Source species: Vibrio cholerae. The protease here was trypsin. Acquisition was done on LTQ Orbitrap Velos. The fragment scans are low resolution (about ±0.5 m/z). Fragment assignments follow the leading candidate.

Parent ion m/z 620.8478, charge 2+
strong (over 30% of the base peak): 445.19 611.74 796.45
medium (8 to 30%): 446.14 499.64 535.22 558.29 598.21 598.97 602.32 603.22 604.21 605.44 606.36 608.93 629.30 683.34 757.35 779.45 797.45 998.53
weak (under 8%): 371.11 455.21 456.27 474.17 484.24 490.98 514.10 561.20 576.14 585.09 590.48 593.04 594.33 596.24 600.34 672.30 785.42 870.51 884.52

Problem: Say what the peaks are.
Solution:
y4 445.19
y5 +L 558.29
y6 +A 629.30
y7 +Q 757.35
y8 +L 870.51
y9 +Q 998.53
b3 +IEQ 371.11
b4 +L 484.24
b6 +QA 683.34
b7 +L 796.45
b5-H2O 594.33
b7-NH3 779.45
a4 456.27
precursor-H2O++ 611.74
y4 iso1 446.14
b7 iso1 797.45

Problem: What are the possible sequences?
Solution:
  IEQLQALPSNK, probability 99%

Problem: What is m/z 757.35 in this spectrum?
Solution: The identity of the m/z 757.35 peak is y7: the last 7 residues (QALPSNK), charge 1+.

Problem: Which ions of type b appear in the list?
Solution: b3, b4, b6 and b7.

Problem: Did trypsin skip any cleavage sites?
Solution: No, none.